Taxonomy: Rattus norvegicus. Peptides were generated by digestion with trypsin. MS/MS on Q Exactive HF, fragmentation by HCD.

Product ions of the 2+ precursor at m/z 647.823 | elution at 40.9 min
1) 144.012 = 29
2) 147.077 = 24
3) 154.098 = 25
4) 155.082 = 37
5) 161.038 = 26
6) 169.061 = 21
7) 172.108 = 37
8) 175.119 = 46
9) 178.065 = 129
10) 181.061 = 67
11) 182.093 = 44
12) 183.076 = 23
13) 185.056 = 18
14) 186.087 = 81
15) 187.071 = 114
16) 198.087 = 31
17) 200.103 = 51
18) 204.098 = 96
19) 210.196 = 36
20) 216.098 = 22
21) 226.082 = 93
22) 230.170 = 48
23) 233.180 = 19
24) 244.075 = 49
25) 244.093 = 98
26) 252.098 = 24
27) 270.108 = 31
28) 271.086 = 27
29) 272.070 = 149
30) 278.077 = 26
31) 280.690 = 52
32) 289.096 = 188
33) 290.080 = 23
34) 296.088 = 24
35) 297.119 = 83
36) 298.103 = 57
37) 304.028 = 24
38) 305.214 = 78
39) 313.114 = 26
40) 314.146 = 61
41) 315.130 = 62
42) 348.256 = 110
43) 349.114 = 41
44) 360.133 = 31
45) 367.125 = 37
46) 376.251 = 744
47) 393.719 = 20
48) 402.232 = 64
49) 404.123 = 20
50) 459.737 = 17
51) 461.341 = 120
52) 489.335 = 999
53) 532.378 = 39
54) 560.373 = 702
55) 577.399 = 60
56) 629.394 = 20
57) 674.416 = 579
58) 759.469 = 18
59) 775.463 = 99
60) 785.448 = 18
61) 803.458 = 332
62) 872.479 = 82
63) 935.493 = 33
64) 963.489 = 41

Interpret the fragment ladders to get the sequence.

A neutral mass of 1293.631 Da follows from the precursor at m/z 647.823 with charge 2+.

b ladder as read from the N-terminus, with a proton (1.007) as the base:
b1 376.251: +375.244 = A with the terminal +304.21
b2 489.335: +113.084 = L/I
b3 560.373: +71.038 = A
b4 674.416: +114.043 = N
b5 803.458: +129.042 = E
b6 963.489: +160.031 = C(+57.02)
Last b ion to whole peptide (MH+, less water): 313.14 = a stretch that the mass alone does not identify

Combined: [TMTpro]-ALANEC[Carbamidomethyl][313.14]. These steps give only the mass of each gap. L = Leu or Ile.

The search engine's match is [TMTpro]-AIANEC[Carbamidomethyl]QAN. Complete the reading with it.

- QAN: calculated 313.139, observed 313.14
Whole peptide: calculated 1293.631 Da, measured 1293.631.

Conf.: firm, 99%
Identified fragments:
int QA-CO: 172.108
y2-H2O: 186.087
y2-NH3: 187.071
int QA: 200.103
y2: 204.098
int NE-CO: 216.098
int NE-H2O: 226.082
int NE: 244.093
int EC[Carbamidomethyl]-H2O: 272.070
int C[Carbamidomethyl]Q: 289.096
int EC[Carbamidomethyl]: 290.080
whole tag: 305.214
y3-H2O: 314.146
y3-NH3: 315.130
a1: 348.256
int C[Carbamidomethyl]QA: 360.133
b1: 376.251
int NEC[Carbamidomethyl]: 404.123
a2: 461.341
b2: 489.335
a3: 532.378
b3: 560.373
b4: 674.416
a5: 775.463
b5-H2O: 785.448
b5: 803.458
a6: 935.493
b6: 963.489